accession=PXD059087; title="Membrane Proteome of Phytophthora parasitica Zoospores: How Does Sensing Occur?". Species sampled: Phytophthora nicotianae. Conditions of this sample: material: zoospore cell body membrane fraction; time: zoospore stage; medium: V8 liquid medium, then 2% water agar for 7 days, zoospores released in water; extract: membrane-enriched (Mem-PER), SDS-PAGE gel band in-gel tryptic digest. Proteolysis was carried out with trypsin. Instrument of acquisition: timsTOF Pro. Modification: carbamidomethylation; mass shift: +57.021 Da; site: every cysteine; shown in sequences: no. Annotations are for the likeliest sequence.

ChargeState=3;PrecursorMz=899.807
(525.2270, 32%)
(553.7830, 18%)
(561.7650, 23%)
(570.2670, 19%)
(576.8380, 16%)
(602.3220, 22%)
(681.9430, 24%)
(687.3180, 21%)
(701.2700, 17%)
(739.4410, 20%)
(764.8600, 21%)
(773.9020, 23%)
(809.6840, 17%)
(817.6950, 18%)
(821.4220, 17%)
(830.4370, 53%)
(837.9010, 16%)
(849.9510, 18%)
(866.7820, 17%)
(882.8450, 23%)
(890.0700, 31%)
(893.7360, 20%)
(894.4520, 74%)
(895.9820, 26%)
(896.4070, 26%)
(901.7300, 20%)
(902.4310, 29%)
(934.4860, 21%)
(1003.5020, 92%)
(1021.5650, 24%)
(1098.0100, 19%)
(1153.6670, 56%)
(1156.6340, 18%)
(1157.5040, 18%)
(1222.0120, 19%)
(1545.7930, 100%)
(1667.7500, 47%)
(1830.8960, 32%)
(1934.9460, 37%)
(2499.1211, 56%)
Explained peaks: 1003.5020 [y9]; 1830.8960 [y17]; 739.4410 [b7]; 764.8600 [y14-NH3(2+)]; 1021.5650 [b10-H2O]
Peptide candidates:
* ALIDQVVQTALPETTNPDEVSTTVR (weak, 60%)
Precursor neutral mass: 2696.399 Da